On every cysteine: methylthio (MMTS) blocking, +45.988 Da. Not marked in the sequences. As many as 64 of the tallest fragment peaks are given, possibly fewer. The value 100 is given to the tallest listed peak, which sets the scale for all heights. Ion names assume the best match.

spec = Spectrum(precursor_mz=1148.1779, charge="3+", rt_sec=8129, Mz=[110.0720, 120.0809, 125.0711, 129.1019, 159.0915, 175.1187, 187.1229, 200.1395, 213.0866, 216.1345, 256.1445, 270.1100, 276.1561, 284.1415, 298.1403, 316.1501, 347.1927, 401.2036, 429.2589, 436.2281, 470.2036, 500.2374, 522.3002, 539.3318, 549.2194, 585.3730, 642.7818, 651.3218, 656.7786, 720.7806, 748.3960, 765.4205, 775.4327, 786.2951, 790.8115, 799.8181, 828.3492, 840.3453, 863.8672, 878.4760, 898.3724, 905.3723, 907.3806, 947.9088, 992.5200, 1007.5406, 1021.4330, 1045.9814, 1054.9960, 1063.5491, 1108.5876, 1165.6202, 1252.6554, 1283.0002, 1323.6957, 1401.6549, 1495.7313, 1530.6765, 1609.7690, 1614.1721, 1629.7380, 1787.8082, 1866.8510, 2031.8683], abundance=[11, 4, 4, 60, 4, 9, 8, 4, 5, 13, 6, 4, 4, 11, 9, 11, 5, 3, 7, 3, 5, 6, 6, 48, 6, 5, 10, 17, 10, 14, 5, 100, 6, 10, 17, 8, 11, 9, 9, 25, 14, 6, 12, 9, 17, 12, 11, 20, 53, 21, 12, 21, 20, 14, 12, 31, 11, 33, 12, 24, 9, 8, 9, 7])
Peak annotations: 110.0720: imm. H | 159.0915: imm. W | 175.1187: y1 | 216.1345: b2 | 298.1403: int(SVE-H2O) | 316.1501: int(SVE) | 401.2036: int(GTEI) | 470.2036: int(PWGE) | 522.3002: y5-NH3 | 539.3318: y5 | 656.7786: b11^2 | 748.3960: y7-NH3 | 765.4205: y7 | 828.3492: b14^2 | 863.8672: b15^2 | 898.3724: b16-H2O^2 | 907.3806: b16^2 | 947.9088: b17-H2O^2 | 1007.5406: y9 | 1021.4330: b18^2 | 1108.5876: y10 | 1165.6202: y11 | 1252.6554: y12 | 1283.0002: b23^2 | 1401.6549: y13 | 1530.6765: y14 | 1614.1721: y29^2 | 1629.7380: y15 | 1787.8082: y17 | 2031.8683: y19
Interpretation: SKPWGENICNHVEDASVECSGTEIPEPGPLR
Certainty: very strong, 99%
Also possible: none in contention
Modified residues: only the fixed ones | Calculated mass: 3441.5098 Da | Matched intensity: 54% | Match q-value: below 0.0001 | Residues whose order the peaks leave open: S1-K2, P3-H11, E13-D14, P25-E26, P27-L30

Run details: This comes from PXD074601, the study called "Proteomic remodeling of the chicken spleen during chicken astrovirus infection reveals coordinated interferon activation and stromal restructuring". The sample comes from Gallus gallus. The sample: strain: specific-pathogen-free White Leghorn; material: spleen; time: 4 days post-infection. Protein digestion was performed with trypsin. Instrument: Q Exactive.